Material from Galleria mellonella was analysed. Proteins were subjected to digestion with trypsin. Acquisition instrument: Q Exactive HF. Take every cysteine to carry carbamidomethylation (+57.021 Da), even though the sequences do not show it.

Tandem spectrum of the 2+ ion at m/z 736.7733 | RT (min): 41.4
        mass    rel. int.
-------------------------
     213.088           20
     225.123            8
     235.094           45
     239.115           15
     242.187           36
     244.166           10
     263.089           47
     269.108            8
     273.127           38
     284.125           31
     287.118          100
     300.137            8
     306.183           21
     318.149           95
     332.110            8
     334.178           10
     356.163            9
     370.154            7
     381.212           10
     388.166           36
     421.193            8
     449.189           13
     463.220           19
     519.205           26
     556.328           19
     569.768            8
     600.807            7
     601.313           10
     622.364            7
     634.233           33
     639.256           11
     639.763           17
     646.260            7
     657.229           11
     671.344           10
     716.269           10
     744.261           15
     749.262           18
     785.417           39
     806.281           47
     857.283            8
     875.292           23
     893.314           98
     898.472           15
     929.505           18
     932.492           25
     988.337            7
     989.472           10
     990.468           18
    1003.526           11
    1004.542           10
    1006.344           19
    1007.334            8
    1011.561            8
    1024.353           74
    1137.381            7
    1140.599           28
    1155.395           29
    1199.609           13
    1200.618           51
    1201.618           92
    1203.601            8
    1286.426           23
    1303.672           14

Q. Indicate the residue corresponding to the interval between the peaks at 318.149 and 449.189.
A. Measured gap 131.040 versus residue mass 131.040: a match to methionine (M).

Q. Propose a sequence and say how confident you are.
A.
- SVMMMSGDDMTHM (very high, 99%)

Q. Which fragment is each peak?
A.
235.09	internal MM-28
239.12	internal TH
263.09	internal MM
269.11	y2-18
287.12	y2
300.14	b3-18
318.15	b3
370.15	y3-18
388.17	y3
421.19	a4
449.19	b4
519.21	y4
634.23	y5
749.26	y6
806.28	y7
893.31	y8
1006.34	y9-18
1024.35	y9
1137.38	y10-18
1155.40	y10
1286.43	y11

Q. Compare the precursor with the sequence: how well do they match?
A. The error is +3.2 ppm, given a calculated m/z of 736.7710.

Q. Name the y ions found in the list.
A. y2, y3, y4, y5, y6, y7, y8, y9, y10 and y11.

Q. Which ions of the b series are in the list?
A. b3 and b4.